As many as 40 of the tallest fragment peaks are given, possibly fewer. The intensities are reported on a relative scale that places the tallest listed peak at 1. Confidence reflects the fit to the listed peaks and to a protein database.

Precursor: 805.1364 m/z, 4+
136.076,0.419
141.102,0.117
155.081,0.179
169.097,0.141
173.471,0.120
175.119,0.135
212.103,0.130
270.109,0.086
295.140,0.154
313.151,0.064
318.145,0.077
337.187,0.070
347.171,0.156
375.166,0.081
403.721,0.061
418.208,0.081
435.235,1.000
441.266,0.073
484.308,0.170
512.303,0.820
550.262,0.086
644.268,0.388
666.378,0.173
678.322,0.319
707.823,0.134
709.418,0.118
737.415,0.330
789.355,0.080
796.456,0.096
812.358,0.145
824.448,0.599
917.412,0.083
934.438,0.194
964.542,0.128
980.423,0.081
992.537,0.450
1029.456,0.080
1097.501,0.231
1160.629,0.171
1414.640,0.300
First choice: (+229.16)-GPGAPGASPAPAPGGYGPDPGYYQQGADPYR
Conf.: 0.90
Mods: a TMT 6/10/11-plex tag on the N-terminus
Error: +1.9 ppm
Bond coverage: 14 of 30
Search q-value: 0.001
Interpreted peaks: 136.076 (imm Y), 141.102 (internal-AP-CO), 155.081 (internal-PG), 169.097 (internal-AP), 175.119 (y1), 212.103 (internal-PGG), 270.109 (internal-GPD), 313.151 (internal-PGAS), 318.145 (internal-YGP), 337.187 (internal-PAPA), 375.166 (internal-PGGY), 418.208 (y3-NH3), 435.235 (y3), 441.266 (b3), 484.308 (a4), 512.303 (b4), 550.262 (y4), 666.378 (b6), 678.322 (y6), 707.823 (y12++), 709.418 (a7), 737.415 (b7), 789.355 (y7-NH3), 796.456 (a8), 824.448 (b8), 917.412 (y8-NH3), 934.438 (y8), 964.542 (a10), 992.537 (b10), 1029.456 (y19++), 1097.501 (y9), 1160.629 (b12), 1414.640 (y12)

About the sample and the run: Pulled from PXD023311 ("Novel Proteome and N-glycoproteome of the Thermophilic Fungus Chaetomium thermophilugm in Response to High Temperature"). The sample analysed here came from Thermochaetoides thermophila. Sample conditions: strain: CGMCC 3.17990; material: mycelium; medium: CCM medium; time: 3 days growth; temperature: 30, 50 and 55 °C mixed in one TMT set; fraction: 1. Protease for the digest: trypsin. Spectra were acquired by HCD fragmentation; the instrument was Q Exactive Plus.